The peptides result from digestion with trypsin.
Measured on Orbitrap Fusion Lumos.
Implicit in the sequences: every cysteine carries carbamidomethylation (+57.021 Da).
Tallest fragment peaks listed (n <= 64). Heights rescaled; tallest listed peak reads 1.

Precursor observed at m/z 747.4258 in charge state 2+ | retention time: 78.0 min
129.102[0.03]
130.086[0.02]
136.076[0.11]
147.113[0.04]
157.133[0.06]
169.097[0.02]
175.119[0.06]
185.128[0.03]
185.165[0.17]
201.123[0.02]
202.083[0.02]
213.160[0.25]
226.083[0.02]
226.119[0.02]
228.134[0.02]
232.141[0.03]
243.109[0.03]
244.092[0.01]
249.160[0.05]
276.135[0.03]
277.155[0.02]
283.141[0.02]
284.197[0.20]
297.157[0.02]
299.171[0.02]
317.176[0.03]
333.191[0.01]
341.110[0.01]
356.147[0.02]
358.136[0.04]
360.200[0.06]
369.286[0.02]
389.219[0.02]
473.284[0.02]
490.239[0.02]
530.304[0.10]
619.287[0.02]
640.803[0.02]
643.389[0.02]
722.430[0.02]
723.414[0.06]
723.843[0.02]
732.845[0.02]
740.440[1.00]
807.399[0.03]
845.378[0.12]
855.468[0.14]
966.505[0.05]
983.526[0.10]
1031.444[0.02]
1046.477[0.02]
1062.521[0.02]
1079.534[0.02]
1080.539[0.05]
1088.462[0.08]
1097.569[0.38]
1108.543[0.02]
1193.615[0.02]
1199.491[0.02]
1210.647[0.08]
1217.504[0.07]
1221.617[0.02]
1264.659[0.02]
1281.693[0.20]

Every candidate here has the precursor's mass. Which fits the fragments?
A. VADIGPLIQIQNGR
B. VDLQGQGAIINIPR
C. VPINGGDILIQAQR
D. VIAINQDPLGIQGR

D fits best. Matched b and y ions per candidate: 2 for A, 1 for B, 1 for C and 14 for D.

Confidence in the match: 99%
Matched peaks: y7+ (740.440); y10+ (1097.569); b2+ (213.160); y12+ (1281.693); b3+ (284.197); a2+ (185.165); y8+ (855.468); y5+ (530.304); y9+ (983.526); y11+ (1210.647); y7-NH3+ (723.414); y3+ (360.200); y1+ (175.119); int. IA-CO (157.133); y10-NH3+ (1080.539); y9-NH3+ (966.505); int. NQD (358.136); int. NQ (243.109); int. IA (185.128); y2+ (232.141); int. AIN (299.171); int. IN (228.134); y12-NH3+ (1264.659); y6+ (643.389); y4+ (473.284); int. QD (244.092)